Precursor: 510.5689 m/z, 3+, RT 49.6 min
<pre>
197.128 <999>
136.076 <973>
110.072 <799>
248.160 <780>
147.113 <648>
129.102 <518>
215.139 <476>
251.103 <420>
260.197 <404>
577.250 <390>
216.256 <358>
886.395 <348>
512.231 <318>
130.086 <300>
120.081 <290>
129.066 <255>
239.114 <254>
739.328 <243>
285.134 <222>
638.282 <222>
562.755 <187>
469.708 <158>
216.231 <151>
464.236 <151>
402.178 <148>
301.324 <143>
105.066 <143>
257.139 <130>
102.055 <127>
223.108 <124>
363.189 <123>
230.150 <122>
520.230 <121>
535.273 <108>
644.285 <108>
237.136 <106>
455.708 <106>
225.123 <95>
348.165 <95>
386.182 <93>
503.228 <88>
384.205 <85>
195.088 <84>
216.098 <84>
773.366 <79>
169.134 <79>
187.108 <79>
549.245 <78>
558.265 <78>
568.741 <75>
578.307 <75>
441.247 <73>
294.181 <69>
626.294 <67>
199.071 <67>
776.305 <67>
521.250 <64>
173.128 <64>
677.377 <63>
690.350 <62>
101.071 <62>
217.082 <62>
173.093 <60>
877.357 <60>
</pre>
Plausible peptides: {"EIYTHFTCATDTK": 0.99}
Formula: C67H100N16O23S
Calculated mass: 1528.6868 Da
Share of listed intensity explained: 61%
Marked peaks: [(102.06, "a1"), (110.07, "immonium H"), (120.08, "immonium F"), (129.10, "y1-H2O"), (130.09, "y1-NH3"), (136.08, "immonium Y"), (147.11, "y1"), (173.09, "y3-H2O++"), (199.07, "internal TD-H2O"), (215.14, "a2"), (217.08, "internal TD"), (225.12, "b2-H2O"), (230.15, "y2-H2O"), (239.11, "internal TH"), (248.16, "y2"), (257.14, "internal HF-CO"), (285.13, "internal HF"), (363.19, "y3"), (386.18, "internal THF"), (402.18, "internal YTH"), (464.24, "y4"), (503.23, "y9-H2O++"), (512.23, "y9++"), (535.27, "y5"), (549.25, "internal YTHF"), (562.76, "y10++"), (626.29, "b5-H2O"), (638.28, "y6"), (644.29, "y11++"), (739.33, "y7"), (773.37, "b6-H2O"), (886.40, "y8")]

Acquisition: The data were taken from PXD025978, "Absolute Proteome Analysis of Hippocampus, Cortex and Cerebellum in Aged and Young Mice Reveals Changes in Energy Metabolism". The sample material stems from Mus musculus. Sample details: strain: C57BL/10J; extract: SDS lysate, MED FASP LysC and trypsin digest. The digest was prepared with trypsin. The mass spectrometer used was Q Exactive HF, with HCD as the fragmentation method.